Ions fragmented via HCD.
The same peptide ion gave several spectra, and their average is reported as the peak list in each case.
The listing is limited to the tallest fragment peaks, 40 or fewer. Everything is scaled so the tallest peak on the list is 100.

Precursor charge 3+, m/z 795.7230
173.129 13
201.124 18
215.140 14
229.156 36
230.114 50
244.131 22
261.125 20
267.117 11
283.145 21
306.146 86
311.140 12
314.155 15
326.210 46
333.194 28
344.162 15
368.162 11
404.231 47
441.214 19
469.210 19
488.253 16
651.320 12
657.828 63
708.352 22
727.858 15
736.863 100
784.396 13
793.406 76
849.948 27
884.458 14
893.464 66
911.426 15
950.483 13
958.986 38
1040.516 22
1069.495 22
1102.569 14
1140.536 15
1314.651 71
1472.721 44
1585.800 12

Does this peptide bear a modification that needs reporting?
Nope.

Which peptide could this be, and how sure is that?
TGFYMSLIGTPDEQRVADAWK - 99%

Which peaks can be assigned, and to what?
{"173.129": "int(SL-CO)", "201.124": "int(SL)", "283.145": "int(FY-CO)", "306.146": "b3", "311.140": "int(FY)", "333.194": "y2", "368.162": "int(GFY)", "404.231": "y3", "441.214": "a4", "469.210": "b4", "657.828": "y11 2+", "708.352": "y12 2+", "727.858": "y13-H2O 2+", "736.863": "y13 2+", "784.396": "y14-H2O 2+", "793.406": "y14 2+", "849.948": "y15 2+", "884.458": "y16-H2O 2+", "893.464": "y16 2+", "958.986": "y17 2+", "1040.516": "y18 2+", "1102.569": "y9", "1314.651": "y11", "1472.721": "y13", "1585.800": "y14"}

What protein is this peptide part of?
S-ribosylhomocysteine lyase (luxS, P45578), residues 85 to 105.

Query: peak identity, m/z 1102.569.
The annotation at m/z 1102.569 is y9, which stands for the last 9 residues (EQRVADAWK), charge 1+.

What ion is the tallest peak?
Identity of m/z 736.863: y13 2+ - the last 13 residues (GTPDEQRVADAWK), charge 2+.

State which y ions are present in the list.
y2, y3, y9, y11, y12, y13, y14, y15, y16, y17 and y18.